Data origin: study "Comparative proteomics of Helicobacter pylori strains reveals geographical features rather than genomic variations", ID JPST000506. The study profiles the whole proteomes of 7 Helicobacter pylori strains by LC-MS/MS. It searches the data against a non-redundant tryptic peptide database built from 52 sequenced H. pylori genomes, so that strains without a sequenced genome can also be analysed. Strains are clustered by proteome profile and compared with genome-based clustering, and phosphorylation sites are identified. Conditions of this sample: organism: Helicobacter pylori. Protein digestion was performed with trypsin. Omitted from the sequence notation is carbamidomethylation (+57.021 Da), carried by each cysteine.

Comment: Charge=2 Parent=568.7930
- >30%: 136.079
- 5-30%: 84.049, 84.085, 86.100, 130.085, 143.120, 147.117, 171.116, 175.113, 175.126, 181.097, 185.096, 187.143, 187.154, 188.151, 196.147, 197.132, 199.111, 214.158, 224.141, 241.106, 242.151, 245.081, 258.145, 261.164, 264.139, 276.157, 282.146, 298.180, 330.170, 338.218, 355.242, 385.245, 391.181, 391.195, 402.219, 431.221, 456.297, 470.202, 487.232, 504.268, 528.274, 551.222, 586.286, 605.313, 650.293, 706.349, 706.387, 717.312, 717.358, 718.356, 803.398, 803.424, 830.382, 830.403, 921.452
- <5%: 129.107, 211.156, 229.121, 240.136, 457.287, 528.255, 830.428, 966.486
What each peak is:
m/z 276.157: y2
m/z 391.181: y3
m/z 504.268: y4
m/z 605.313: y5
m/z 706.349: y6
m/z 803.424: y7
m/z 966.486: y8
m/z 171.116: b2
m/z 431.221: b4
m/z 130.085: y1-NH3
m/z 258.145: y2-H2O
m/z 487.232: y4-NH3
m/z 143.120: a2
Candidate sequences:
1. GIYPTTLDEK, probability 99%
Modifications: none
Molecular formula: C51H81N11O18
Explained intensity: 23%
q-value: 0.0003
Measured neutral mass: 1135.571 Da